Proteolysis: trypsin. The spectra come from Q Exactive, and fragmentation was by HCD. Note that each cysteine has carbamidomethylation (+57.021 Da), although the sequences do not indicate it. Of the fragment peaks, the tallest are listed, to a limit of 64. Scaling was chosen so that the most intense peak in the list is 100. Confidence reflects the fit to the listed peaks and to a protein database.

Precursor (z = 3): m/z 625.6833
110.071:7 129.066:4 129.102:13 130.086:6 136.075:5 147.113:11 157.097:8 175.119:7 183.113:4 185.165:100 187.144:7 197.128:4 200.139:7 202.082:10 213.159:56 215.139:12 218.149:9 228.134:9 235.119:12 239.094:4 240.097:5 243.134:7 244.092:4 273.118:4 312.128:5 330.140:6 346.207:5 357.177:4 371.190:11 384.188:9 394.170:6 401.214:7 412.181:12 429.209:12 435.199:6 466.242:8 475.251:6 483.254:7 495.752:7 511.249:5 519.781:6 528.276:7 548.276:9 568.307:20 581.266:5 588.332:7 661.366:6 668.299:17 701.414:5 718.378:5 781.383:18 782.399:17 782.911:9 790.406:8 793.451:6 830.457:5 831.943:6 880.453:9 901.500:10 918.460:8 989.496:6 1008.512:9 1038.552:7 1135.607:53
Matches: {"LVVGASNVPHAEILEQAK": "almost certain, 99%"}
Monoisotopic mass: 1874.0262 Da; Precursor mass error: +1.0 ppm; Share of listed intensity explained: 66%; Cleavages seen: 13 of 17; Neutral mass: 1874.028 Da
Labelled peaks: 185.165 a2 | 213.159 b2 | 1135.607 y10 | 568.307 y10++ | 782.399 y15++ | 129.102 y1-H2O | 215.139 EI-CO internal | 235.119 PH internal | 147.113 y1 | 371.190 LEQ internal | 901.500 y8 | 202.082 SN internal | 228.134 VGA internal | 218.149 y2 | 157.097 VG internal | 243.134 EI internal | 200.139 y2-H2O | 588.332 y5 | 1038.552 y9 | 110.071 immonium H | 519.781 y9++ | 661.366 PHAEIL internal | 130.086 y1-NH3 | 831.943 y16++ | 475.251 y4 | 330.140 GASN internal | 435.199 PHAE internal | 346.207 y3 | 701.414 y6 | 718.378 y13++ | 830.457 y7 | 273.118 ASN internal | 129.066 GA internal | 197.128 VP internal